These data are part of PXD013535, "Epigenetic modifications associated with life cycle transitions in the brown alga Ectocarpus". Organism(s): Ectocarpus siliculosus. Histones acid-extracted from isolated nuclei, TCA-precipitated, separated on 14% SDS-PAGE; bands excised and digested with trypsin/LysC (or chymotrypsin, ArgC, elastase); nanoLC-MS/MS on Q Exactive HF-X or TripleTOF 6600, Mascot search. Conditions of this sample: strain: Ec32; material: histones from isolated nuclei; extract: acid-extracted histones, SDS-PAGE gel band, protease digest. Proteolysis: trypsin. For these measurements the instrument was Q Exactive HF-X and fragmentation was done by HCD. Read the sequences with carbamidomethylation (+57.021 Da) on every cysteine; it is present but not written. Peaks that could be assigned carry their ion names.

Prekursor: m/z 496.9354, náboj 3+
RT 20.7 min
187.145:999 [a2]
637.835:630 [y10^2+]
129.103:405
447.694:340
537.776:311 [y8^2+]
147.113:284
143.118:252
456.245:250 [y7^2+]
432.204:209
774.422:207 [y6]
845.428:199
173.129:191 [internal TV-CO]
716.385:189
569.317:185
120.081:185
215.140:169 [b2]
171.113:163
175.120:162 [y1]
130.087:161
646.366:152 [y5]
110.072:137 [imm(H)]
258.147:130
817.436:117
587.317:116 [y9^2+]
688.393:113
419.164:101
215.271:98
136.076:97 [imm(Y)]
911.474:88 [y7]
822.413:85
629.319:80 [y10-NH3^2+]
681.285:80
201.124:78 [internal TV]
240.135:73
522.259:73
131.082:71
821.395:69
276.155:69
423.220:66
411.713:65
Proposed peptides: {"TLTVYHQSQKQR": 0.99}
Mods: none
Precursor error: -0.1 ppm
Cleavages seen: 7 of 11
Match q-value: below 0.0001
Source protein: Ribosomal protein L35, isoform CRA_b (Esi_0026_0025, D8LJI2)
Organism: Ectocarpus siliculosus
Neutral mass: 1487.784 Da